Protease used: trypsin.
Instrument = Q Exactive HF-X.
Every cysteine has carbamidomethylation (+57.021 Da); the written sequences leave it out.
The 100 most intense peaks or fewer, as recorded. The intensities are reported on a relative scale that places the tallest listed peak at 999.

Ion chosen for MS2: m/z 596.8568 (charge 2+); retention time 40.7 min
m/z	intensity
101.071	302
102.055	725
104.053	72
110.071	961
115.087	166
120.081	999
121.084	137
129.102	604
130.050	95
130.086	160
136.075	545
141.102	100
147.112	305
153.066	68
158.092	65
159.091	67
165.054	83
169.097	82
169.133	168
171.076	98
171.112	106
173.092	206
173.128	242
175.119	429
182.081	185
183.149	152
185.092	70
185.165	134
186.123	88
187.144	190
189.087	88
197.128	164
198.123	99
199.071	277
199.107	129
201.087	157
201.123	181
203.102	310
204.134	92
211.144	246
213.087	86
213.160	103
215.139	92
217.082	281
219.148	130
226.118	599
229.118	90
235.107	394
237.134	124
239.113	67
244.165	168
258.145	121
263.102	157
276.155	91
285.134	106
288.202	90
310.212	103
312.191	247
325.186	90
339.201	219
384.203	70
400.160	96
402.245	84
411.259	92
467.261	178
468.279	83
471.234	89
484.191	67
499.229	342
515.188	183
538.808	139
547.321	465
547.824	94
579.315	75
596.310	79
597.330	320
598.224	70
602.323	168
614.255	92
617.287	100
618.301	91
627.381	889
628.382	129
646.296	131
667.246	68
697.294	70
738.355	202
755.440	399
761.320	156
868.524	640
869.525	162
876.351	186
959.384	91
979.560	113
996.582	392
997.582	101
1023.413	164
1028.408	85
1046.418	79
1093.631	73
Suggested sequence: VPQLQPEILR (almost certain)
Elemental formula: C54H93N15O15
Theoretical neutral mass: 1191.6976 Da
Matched intensity: 30%
Taxon: Homo sapiens
Stretches of unproven order: P6-I8
Assigned peaks: imm. Q at 101.071 | imm. E at 102.055 | y(1)-NH3 at 158.092 | a(2) at 169.133 | y(1) at 175.119 | b(2) at 197.128 | y(2) at 288.202 | b(3) at 325.186 | internal PQL at 339.201 | internal PQLQ at 467.261 | y(9)-NH3^2 at 538.808 | y(9)^2 at 547.321 | y(9)^2 13C at 547.824 | y(5) at 627.381 | y(5) 13C at 628.382 | y(6) at 755.440 | y(7) at 868.524 | y(7) 13C at 869.525 | y(8)-NH3 at 979.560 | y(8) at 996.582 | y(8) 13C at 997.582 | y(9) at 1093.631